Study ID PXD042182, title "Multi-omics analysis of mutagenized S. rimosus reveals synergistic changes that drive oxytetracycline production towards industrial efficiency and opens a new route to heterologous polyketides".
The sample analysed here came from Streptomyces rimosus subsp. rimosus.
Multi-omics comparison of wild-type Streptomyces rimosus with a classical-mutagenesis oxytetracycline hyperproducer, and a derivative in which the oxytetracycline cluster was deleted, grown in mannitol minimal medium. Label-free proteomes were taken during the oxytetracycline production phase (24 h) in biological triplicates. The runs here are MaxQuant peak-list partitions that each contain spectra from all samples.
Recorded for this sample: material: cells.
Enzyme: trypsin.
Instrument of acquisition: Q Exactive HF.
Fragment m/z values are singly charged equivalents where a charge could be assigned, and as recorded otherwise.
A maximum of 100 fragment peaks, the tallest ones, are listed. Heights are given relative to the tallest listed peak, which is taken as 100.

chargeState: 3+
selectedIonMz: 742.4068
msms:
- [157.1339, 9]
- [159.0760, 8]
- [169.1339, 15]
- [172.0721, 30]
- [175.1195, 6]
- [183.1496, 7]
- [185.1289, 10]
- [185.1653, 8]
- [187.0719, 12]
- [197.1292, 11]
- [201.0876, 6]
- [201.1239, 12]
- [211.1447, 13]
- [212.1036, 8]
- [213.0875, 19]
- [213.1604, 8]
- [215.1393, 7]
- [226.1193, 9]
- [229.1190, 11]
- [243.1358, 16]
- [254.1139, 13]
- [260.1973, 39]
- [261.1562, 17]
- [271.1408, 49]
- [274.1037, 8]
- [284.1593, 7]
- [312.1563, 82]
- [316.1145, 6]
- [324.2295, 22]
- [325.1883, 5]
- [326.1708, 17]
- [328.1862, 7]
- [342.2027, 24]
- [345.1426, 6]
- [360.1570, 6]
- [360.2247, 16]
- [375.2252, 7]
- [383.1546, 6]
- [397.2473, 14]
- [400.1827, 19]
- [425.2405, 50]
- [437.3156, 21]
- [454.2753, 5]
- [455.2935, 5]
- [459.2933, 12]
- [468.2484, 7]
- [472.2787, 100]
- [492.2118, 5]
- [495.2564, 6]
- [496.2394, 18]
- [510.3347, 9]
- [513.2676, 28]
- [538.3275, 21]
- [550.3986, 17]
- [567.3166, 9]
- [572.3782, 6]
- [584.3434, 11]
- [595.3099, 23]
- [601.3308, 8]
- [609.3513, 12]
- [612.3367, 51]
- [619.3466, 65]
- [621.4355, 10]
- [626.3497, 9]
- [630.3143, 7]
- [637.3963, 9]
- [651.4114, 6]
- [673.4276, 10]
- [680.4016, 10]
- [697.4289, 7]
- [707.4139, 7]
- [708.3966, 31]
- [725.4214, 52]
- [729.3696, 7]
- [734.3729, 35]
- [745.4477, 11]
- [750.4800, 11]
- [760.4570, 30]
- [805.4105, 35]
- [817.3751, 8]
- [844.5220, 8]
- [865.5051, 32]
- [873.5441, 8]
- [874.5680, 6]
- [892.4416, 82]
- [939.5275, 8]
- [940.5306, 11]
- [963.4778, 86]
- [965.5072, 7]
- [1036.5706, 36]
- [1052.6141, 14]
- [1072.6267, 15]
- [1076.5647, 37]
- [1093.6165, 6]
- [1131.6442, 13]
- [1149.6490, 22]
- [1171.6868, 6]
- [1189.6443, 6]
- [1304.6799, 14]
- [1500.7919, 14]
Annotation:
y2 +LK	260.1973
y3 +D	375.2252
y4 +P	472.2787
y5 +F	619.3466
y6 +D	734.3729
y7 +A	805.4105
y8 +S	892.4416
y9 +A	963.4778
y10 +L	1076.5647
y11 +I	1189.6443
y12 +D	1304.6799
y14 +PV	1500.7919
b2 +NG	172.0721
b3 +V	271.1408
b4 +E	400.1827
b5 +L	513.2676
b6 +V	612.3367
b7 +L	725.4214
b10 +PVD	1036.5706
b11 +I	1149.6490
y5-H2O	601.3308
b3-NH3	254.1139
b4-NH3	383.1546
b5-H2O	495.2564
b5-NH3	496.2394
b6-NH3	595.3099
b7-H2O	707.4139
b7-NH3	708.3966
b11-H2O	1131.6442
a6	584.3434
a7	697.4289
internal LA-CO	157.1339
internal AS	159.0760
internal PV-CO	169.1339
internal LP-CO	183.1496
internal LA	185.1289
internal LV-CO	185.1653
internal AD	187.0719
internal PV	197.1292
internal VE-CO	201.1239
internal LP	211.1447
internal PD	213.0875
internal LV	213.1604
internal EL-CO	215.1393
internal VE	229.1190
internal EL	243.1358
internal SAD	274.1037
internal PVD	312.1563
internal PDL	326.1708
internal VDI	328.1862
internal VEL	342.2027
internal ASAD	345.1426
internal DFP	360.1570
internal LPVD	425.2405
internal PVDIL	538.3275
Plausible peptides:
* NGVELVLPVDILASADFPDLK, very high
Modifications: none
Formula: C102H165N23O32
Calculated monoisotopic mass: 2224.1991 Da
Bond coverage: 17 of 20
From protein: Phosphoglycerate kinase (pgk, A0ABY3ZB14)
Protein positions: 261-281
Precursor neutral mass: 2224.199 Da
Stretches of unproven order: N1-G2, P8-V9, L20-K21